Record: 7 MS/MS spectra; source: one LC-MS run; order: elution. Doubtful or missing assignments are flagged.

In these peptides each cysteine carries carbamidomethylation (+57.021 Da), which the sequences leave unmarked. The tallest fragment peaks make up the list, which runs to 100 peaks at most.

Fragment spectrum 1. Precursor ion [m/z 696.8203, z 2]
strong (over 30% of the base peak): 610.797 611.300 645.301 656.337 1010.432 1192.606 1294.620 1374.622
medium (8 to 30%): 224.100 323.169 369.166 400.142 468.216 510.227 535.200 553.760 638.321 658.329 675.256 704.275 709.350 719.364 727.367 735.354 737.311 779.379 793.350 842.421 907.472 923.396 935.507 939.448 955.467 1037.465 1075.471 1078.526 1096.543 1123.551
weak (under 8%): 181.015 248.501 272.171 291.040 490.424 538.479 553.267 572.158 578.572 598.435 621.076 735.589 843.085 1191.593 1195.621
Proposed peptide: DGPPANNAPASEPR
Assignment confidence: highly likely, 90%
Not ruled out: none found
Taxon: Periconia digitata; Neutral mass: 1391.626 Da; Order taken from the database: D1-G2, P4-A5, P9-E12, P13-R14
Annotation: 272.171 is y2+ | 656.337 is y6+ | 727.367 is y7+ | 955.467 is y9+ | 1123.551 is y11+ | 610.797 is y12++ | 737.311 is b8+ | 638.321 is y6-H2O+ | 709.350 is y7-H2O+ | 553.267 is y11-H2O++ | 553.760 is y11-NH3++ | 323.169 is int GPPA | 468.216 is int PANNA | 611.300 is y12++ isotope

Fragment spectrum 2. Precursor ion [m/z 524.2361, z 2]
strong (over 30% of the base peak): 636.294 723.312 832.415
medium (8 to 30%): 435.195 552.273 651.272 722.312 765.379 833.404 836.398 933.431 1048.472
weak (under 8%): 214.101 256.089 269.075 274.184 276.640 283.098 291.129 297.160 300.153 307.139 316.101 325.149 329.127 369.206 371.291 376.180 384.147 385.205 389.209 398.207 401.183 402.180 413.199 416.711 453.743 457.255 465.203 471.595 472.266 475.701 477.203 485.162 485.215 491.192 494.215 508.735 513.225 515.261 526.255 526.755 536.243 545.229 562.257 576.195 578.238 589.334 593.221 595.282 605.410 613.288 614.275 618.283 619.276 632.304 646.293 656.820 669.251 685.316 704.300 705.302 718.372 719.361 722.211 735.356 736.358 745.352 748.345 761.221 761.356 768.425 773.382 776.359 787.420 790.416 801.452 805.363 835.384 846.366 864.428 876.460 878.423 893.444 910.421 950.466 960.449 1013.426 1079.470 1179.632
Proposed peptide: DPIADTAGCK
Assignment confidence: highly likely, 90%
Not ruled out: none found
Taxon: Periconia digitata; Neutral mass: 1046.458 Da; Order taken from the database: D1-P2, A7-G8, C9-K10
Annotation: 307.139 is y2+ | 435.195 is y4+ | 536.243 is y5+ | 651.272 is y6+ | 722.312 is y7+ | 835.384 is y8+ | 613.288 is b6+ | 704.300 is y7-H2O+ | 494.215 is b5-H2O+ | 723.312 is b8-H2O+

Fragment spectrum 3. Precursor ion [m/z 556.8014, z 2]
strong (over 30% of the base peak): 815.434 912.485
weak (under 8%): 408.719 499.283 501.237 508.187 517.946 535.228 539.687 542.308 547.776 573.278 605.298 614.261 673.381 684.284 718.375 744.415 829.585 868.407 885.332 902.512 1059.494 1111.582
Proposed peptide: SIPPLSQTNR
Assignment confidence: highly likely, 90%
Not ruled out: none found
Taxon: Periconia digitata; Neutral mass: 1111.588 Da; Order taken from the database: S1-I2, S6-R10
Annotation: 605.298 is y5+ | 718.375 is y6+ | 815.434 is y7+ | 912.485 is y8+ | 501.237 is y4-NH3+

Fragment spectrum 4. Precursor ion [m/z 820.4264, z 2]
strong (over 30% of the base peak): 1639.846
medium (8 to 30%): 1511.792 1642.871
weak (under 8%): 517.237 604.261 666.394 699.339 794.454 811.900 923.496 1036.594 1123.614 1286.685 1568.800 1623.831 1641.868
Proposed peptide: AGPQYSIEQLQHLR
Assignment confidence: almost certain, 99%
Not ruled out: none found
Taxon: Periconia digitata; Neutral mass: 1638.838 Da; Order taken from the database: P3-Q4, L10-R14
Annotation: 666.394 is y5+ | 794.454 is y6+ | 923.496 is y7+ | 1036.594 is y8+ | 1123.614 is y9+ | 1286.685 is y10+ | 1511.792 is y12+ | 1568.800 is y13+ | 517.237 is b5+ | 604.261 is b6+ | 699.339 is b7-H2O+ | 811.900 is precursor-NH3++ | 1639.846 is precursor+

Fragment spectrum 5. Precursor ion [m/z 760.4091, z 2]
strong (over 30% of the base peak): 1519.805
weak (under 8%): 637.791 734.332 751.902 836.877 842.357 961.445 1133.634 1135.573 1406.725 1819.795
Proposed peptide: IEGSHDNVIGLPLR
Assignment confidence: about even, 60%
Not ruled out: none found
Neutral mass: 1518.804 Da
Annotation: 1133.634 is y10+ | 1406.725 is y13+ | 1135.573 is b11+ | 751.902 is precursor-NH3++

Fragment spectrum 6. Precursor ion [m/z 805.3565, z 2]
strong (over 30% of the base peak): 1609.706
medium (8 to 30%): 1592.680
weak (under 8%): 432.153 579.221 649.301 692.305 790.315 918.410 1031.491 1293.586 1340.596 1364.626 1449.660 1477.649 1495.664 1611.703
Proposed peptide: NMADFIKPEYMHN
Assignment confidence: almost certain, 99%
Not ruled out: none found
Taxon: Periconia digitata; Neutral mass: 1608.698 Da; Order taken from the database: P8-M11
Annotation: 790.315 is y6+ | 918.410 is y7+ | 1031.491 is y8+ | 1293.586 is y10+ | 1364.626 is y11+ | 1495.664 is y12+ | 432.153 is b4+ | 579.221 is b5+ | 692.305 is b6+ | 1340.596 is b11+ | 1477.649 is b12+ | 1449.660 is a12+ | 1609.706 is precursor+

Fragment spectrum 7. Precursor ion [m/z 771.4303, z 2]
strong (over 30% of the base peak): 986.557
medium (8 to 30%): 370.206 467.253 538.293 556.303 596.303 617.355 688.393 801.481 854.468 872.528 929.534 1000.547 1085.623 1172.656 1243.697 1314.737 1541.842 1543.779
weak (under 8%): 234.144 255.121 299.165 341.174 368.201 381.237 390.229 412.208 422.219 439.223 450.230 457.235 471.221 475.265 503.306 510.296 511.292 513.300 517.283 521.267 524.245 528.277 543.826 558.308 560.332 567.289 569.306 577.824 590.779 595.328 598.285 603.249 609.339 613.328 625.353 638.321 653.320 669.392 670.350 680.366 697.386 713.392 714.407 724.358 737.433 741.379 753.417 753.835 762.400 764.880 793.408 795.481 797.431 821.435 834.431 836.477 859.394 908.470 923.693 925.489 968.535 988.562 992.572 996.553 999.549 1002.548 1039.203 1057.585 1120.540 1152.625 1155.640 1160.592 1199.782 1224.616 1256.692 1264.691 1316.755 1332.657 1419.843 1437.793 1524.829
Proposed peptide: NLAASVGGALAGGLVGSK
Assignment confidence: almost certain, 99%
Not ruled out: none found
Taxon: Periconia digitata; Neutral mass: 1540.846 Da; Order taken from the database: V15-G16, S17-K18
Annotation: 234.144 is y2+ | 390.229 is y4+ | 503.306 is y5+ | 560.332 is y6+ | 617.355 is y7+ | 688.393 is y8+ | 801.481 is y9+ | 872.528 is y10+ | 929.534 is y11+ | 986.557 is y12+ | 1085.623 is y13+ | 1172.656 is y14+ | 1243.697 is y15+ | 1314.737 is y16+ | 714.407 is y17++ | 299.165 is b3+ | 370.206 is b4+ | 457.235 is b5+ | 556.303 is b6+ | 613.328 is b7+ | 670.350 is b8+ | 741.379 is b9+ | 854.468 is b10+ | 925.489 is b11+ | 1152.625 is b14+ | 968.535 is y12-H2O+ | 1155.640 is y14-NH3+ | 577.824 is y14-H2O++ | 439.223 is b5-H2O+ | 538.293 is b6-H2O+ | 595.328 is b7-H2O+ | 596.303 is b7-NH3+ | 653.320 is b8-NH3+ | 724.358 is b9-NH3+ | 908.470 is b11-NH3+ | 713.392 is a9+

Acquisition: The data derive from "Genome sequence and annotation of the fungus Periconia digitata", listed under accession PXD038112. The analysed material came from Periconia digitata. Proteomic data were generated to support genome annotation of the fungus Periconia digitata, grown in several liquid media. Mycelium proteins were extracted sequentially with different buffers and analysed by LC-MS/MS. Experimental condition: strain: Y3 (CNCM I-4278); material: mycelium. The proteins underwent trypsin digestion. The instrument used was timsTOF Pro.